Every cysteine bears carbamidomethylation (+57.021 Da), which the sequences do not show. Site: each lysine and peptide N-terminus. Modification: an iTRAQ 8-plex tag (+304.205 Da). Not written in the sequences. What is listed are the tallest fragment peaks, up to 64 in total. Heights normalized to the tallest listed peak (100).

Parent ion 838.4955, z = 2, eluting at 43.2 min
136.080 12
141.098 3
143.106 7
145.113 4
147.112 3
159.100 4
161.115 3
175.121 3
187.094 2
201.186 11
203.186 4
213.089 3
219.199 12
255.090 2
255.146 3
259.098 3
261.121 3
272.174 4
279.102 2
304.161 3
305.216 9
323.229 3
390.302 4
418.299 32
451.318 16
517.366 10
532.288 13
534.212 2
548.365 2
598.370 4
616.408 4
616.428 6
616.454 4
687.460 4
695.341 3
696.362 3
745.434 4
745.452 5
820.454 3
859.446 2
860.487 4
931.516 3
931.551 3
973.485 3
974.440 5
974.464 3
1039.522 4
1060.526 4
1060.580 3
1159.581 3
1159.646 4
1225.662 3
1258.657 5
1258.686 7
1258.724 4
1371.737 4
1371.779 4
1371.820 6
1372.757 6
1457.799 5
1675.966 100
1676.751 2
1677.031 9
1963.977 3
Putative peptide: IVVAEDFFK, 0.90 or LVVAEDFFK, 0.10
Leucine and isoleucine cannot be told apart here.
Molecular formula: C66[13C]14H126N16[15N]2O20 | Mass error: -2.5 ppm | Bond coverage: 7 of 8 | Order not shown by the fragments: none
Fragment assignments (best match):
- b1, 418.299
- y1, 451.318
- b2, 517.366
- intact tag, 305.216
- y8, 1258.686
- b3, 616.428
- y3, 745.452
- y7, 1159.646
- a1, 390.302
- y4, 860.487
- b4, 687.460
- y6, 1060.580
- b6, 931.551
- b8, 1225.662

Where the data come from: Species: Arachis hypogaea. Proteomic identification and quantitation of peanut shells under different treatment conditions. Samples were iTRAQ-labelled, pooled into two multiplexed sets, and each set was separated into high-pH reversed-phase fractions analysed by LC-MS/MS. Conditions of this sample: run type: fraction series; material: shell; extract: high-pH reversed-phase peptide fraction; itraq channels: mixed treatment conditions. Digestion: trypsin. Instrument of acquisition: TripleTOF 5600.